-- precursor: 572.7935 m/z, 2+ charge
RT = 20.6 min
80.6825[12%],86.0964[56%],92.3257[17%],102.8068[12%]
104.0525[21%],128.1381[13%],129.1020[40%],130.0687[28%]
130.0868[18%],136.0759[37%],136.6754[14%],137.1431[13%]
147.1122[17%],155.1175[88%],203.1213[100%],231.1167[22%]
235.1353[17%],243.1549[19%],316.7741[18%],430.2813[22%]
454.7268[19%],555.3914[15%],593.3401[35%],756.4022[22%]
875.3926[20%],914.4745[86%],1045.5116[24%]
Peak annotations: 430.2813: y4, 593.3401: y5 +Y, 756.4022: y6 +Y, 914.4745: y8 +SA, 1045.5116: y9 +M, 231.1167: b2 +VM, 203.1213: a2, 86.0964: imm(L/I), 104.0525: imm(M), 136.0759: imm(Y)
ID: VMSAYYLAAR (confident, 99%)
Precursor mass error: -1.9 ppm
Intensity explained: 53%
Backbone bonds with an ion: 5 of 9
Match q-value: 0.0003
Neutral mass: 1143.572 Da

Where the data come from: Apoplastic fluid or o-chlorophenol-extracted culture medium proteins (or gel pieces) reduced with TCEP, alkylated, Lys-C/trypsin digested, C18 desalted; flagellin digests extracted without trypsin. Nano-LC C18, Q Exactive DDA, HCD top10. The sample: organism: Arabidopsis thaliana; strain: Columbia; material: native 2D gel piece of submerged culture medium; genotype: wild type; medium: B5 liquid medium with 1% sucrose; extract: in-gel Lys-C/trypsin digest. Enzyme: trypsin. The measurements used Q Exactive as the mass spectrometer and HCD for fragmentation.